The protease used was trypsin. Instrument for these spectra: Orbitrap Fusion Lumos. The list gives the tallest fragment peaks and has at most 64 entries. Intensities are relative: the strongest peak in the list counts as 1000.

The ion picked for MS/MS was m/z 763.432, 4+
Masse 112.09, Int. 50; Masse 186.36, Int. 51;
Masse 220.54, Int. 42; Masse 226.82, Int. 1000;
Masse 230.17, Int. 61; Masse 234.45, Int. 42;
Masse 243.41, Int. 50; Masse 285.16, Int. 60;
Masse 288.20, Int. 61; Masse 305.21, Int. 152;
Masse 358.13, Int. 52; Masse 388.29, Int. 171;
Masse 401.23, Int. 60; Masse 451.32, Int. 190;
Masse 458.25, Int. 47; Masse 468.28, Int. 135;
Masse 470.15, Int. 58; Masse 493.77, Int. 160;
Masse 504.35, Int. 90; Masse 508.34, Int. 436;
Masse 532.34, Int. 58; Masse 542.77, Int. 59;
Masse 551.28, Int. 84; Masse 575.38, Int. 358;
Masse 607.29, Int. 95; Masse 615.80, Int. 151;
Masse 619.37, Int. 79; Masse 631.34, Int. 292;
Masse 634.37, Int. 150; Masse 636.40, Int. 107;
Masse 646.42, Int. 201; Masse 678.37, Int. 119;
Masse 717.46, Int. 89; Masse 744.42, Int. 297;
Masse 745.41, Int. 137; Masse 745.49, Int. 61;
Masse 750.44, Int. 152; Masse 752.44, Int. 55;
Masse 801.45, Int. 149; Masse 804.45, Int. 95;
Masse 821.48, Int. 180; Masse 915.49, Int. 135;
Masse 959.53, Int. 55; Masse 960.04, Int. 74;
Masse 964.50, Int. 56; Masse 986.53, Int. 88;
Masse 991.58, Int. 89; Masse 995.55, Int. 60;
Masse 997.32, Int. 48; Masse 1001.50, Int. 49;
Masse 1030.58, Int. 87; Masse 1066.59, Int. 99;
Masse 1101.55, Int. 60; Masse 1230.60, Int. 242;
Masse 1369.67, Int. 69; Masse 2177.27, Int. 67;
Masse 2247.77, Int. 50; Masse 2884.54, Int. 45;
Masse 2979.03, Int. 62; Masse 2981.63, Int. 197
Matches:
1. (+304.21)-YYLGNADEIAAK(+304.21)AAAVANQGK(+304.21) (prob. 0.99)
Modified residues: a TMTpro tag on the N-terminus, a TMTpro tag on K12 and a TMTpro tag on K21
Calculated monoisotopic mass: 3049.7018 Da
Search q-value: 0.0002
Order not fixed by the main ion series: I9-K12, A15-V16
Interpreted peaks:
| m/z | ion |
|---|---|
| 508.34 | y2 |
| 575.38 | int(AAK(+304.21)) |
| 744.42 | b3 |
| 631.34 | b2 |
| 1230.60 | b8 |
| 646.42 | int(AAK(+304.21)A) |
| 451.32 | y1 |
| 821.48 | y5 |
| 305.21 | whole tag |
| 750.44 | y4 |
| 801.45 | b4 |
| 915.49 | b5 |
| 468.28 | b1 |
| 636.40 | y3 |
| 804.45 | y5-17 |
| 991.58 | y7 |
| 986.53 | b6 |
| 1030.58 | b14^2+ |
| 619.37 | y3-17 |
| 960.04 | b12^2+ M+1 |
| 1101.55 | b7 |
| 285.16 | int(LGN) |
| 959.53 | b12^2+ |
| 358.13 | int(GNAD) |